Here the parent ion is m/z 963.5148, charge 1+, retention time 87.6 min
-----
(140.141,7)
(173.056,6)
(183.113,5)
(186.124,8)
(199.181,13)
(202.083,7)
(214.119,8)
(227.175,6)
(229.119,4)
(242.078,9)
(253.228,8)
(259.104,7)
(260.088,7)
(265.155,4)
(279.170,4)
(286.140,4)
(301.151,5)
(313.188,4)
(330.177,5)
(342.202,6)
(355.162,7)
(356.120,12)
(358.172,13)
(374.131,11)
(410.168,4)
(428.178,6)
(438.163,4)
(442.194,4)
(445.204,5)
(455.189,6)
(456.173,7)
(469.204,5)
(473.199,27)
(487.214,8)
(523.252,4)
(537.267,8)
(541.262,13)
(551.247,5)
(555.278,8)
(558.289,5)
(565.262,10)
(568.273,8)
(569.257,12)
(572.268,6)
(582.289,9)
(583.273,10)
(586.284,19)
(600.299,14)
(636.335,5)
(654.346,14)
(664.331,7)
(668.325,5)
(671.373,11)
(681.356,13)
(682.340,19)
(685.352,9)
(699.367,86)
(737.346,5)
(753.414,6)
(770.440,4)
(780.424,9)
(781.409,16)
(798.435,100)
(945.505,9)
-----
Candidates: {"LLDGSNVVF": "99%"}
Calculated monoisotopic mass: 962.5073 Da
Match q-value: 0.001
From protein: Prefoldin subunit 6 (PFDN6, O15212)
Position in protein: 49-57
Protein's organism: Homo sapiens
Observed mass: 962.508 Da
Explained peaks: b8 (798.435), b7 (699.367), b7-NH3 (682.340), b8-NH3 (781.409), b6 (600.299), b7-H2O (681.356), a2 (199.181), internal GSNV (358.172), a7 (671.373), internal DGSN (374.131), b6-NH3 (583.273), b8-H2O (780.424), internal DGS-H2O (242.078), precursor-H2O (945.505), b6-H2O (582.289), internal NV (214.119), internal NV-CO (186.124), internal DGS (260.088), internal SN (202.083), internal GSN (259.104), b2 (227.175), internal DG (173.056), b3 (342.202), y7 (737.346), internal SNV (301.151), internal LDG (286.140), internal NVV (313.188), y2 (265.155), a8 (770.440), internal LD (229.119)

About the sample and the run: Organism of origin: Homo sapiens. The peptides were analyzed without enzymatic digestion. Spectra from Orbitrap Fusion.